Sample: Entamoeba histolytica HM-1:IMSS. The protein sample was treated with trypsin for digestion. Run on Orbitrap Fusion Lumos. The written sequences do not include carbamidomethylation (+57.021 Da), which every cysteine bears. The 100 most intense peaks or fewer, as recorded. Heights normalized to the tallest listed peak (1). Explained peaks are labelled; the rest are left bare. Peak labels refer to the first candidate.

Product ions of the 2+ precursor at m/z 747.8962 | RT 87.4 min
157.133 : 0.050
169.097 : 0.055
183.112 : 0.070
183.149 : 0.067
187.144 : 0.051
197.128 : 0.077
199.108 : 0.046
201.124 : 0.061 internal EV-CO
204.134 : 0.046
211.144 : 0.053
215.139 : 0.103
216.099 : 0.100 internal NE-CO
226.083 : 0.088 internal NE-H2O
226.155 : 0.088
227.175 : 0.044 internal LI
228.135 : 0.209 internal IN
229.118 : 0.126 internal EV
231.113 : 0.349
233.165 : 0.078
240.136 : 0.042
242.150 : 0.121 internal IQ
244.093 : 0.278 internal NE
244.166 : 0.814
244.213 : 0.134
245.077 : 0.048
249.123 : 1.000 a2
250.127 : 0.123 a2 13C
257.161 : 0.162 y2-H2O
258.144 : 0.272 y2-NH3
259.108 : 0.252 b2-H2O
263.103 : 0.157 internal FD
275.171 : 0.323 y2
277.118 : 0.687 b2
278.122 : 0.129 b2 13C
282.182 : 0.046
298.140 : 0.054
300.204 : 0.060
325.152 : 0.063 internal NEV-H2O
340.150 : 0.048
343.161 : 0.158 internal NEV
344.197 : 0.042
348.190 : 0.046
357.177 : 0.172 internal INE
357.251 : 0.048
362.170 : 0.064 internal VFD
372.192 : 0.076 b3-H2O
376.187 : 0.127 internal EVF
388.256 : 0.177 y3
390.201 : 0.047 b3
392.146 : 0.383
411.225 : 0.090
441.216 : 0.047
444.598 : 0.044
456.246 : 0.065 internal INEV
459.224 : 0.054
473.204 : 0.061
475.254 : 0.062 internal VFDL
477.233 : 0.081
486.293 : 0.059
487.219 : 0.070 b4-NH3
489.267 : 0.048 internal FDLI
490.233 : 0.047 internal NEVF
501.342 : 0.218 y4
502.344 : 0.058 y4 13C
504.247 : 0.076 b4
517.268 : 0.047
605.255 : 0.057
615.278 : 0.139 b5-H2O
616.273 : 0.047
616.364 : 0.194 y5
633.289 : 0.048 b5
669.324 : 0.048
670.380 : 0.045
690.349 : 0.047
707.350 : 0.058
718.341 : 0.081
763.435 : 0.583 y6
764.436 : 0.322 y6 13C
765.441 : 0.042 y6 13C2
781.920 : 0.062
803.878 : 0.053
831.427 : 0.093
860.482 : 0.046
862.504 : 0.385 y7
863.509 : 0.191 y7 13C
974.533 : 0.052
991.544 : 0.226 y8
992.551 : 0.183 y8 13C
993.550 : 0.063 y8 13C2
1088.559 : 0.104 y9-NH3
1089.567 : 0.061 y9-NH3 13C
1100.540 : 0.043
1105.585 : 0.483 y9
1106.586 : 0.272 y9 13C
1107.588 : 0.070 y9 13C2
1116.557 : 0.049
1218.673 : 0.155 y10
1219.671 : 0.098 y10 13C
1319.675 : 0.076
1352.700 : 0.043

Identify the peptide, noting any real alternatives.
EFINEVFDLIQK
How sure: secure, 99%

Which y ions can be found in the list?
y2, y3, y4, y5, y6, y7, y8, y9 and y10.

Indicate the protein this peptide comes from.
Uncharacterized protein (EHI_151680, C4LSK9), residues 311 to 322.

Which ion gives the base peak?
The peak at m/z 249.123 is assigned to a2, which represents the first 2 residues (EF), charge 1+, minus CO.